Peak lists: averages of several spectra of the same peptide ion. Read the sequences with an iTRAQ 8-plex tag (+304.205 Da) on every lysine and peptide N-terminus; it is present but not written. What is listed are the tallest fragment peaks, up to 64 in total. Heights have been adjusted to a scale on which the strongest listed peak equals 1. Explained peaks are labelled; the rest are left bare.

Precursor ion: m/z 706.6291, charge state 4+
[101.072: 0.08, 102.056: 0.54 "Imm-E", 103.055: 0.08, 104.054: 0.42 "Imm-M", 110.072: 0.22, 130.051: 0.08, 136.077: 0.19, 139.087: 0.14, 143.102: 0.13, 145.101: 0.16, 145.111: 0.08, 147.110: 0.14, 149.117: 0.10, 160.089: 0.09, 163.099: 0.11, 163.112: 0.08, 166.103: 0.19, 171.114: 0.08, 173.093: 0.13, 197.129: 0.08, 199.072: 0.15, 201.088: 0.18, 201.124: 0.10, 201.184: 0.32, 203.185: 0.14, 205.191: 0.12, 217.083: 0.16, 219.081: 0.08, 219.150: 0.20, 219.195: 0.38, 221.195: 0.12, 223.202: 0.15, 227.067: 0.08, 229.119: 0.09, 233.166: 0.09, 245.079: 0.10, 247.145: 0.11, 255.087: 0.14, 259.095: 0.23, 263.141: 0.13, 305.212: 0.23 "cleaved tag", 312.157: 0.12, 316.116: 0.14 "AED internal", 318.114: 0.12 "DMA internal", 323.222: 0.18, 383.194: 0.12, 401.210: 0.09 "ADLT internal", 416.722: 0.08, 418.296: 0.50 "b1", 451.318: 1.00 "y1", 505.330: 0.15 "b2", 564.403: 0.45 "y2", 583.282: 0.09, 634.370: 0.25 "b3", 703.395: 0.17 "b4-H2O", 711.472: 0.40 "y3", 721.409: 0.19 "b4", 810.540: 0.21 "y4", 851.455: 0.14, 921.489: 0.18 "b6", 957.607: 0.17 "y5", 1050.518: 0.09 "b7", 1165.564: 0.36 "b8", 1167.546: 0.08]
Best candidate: LSESEAEDMADLTAVFVFLK
Chance of being right: 99%
Runners-up: none close
Modified residues: only the fixed ones

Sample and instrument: Material from Escherichia coli was analysed. These are HCD spectra.